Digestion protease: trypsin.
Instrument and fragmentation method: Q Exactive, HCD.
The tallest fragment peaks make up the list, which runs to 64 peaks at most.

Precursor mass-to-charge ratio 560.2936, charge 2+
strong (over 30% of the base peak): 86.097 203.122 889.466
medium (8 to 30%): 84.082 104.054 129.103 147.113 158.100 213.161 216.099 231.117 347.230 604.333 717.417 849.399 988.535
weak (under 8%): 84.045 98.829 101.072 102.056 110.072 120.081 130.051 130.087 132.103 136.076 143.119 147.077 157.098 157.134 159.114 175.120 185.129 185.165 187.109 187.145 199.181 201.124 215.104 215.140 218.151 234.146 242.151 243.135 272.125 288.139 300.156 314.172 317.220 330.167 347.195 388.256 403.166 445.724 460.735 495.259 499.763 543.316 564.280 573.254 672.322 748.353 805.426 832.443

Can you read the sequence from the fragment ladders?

Precursor: m/z 560.2936; charge: 2+; neutral mass: 1118.573 Da.

In the y series, reading runs from the C-terminus and begins at water plus a proton (19.018):
y1 147.113: +128.095 = K
y2 218.151: +71.038 = A
y3 317.220: +99.069 = V
y4 388.256: +71.036 = A
y6 604.333: +216.077 = tentatively C + L/I, or D + T, or E + S, order unknown
y7 717.417: +113.084 = L/I
y8 832.443: +115.026 = D
y9 889.466: +57.023 = G
y10 988.535: +99.069 = V
Spacing between the final y ion and MH+: 131.04 = M

b series, read from the N-terminus, beginning at a proton (1.007):
b2 231.117: +230.110 = tentatively E + T, or M + V, order unknown
b3 288.139: +57.022 = G
b4 403.166: +115.027 = D

Combined: MVGDL<216.077>AVAK. These steps give only the mass of each gap. Each L may be isoleucine.

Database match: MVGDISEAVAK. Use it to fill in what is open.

The gap of 216.077 is SE, calculated 216.075.
The peptide's calculated mass is 1118.564 Da.

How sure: very strong
Annotation: 84.045 immonium E-18 | 84.082 immonium K-17 | 86.097 immonium L/I | 102.056 immonium E | 104.054 immonium M | 129.103 y1-18 | 130.087 y1-17 | 147.113 y1 | 157.098 VG internal | 201.124 y2-17 | 203.122 a2 | 218.151 y2 | 231.117 b2 | 242.151 AVA internal | 272.125 VGD internal | 288.139 b3 | 300.156 EAV internal | 317.220 y3 | 330.167 ISE internal | 388.256 y4 | 403.166 b4 | 604.333 y6 | 717.417 y7 | 832.443 y8 | 889.466 y9 | 988.535 y10